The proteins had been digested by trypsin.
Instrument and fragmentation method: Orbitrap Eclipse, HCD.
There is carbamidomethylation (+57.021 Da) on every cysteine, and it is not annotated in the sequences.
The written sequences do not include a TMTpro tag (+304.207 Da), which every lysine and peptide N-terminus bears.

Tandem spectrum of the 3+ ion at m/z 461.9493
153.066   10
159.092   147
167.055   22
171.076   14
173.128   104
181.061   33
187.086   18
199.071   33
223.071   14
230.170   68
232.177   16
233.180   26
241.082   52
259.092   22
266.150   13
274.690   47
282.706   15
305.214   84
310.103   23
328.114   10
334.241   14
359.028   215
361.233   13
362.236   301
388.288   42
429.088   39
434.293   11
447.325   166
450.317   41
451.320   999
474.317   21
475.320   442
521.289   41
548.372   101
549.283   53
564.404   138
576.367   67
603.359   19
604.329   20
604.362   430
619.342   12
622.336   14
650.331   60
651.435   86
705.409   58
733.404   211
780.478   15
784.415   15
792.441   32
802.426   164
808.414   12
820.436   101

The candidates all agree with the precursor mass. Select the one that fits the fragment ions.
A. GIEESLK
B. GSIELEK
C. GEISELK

A, sequence GIEESLK.

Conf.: 95%
Interpreted peaks: {"int(EE-18)": 241.08, "int(EE)": 259.09, "y2^2": 282.71, "tag ion": 305.21, "a1": 334.24, "b1": 362.24, "y1-17": 434.29, "a2": 447.33, "y1": 451.32, "b2": 475.32, "y2": 564.40, "a3": 576.37, "b3": 604.36, "y3": 651.44, "a4": 705.41, "b4": 733.40, "y4": 780.48, "a5": 792.44, "b5-18": 802.43, "b5": 820.44}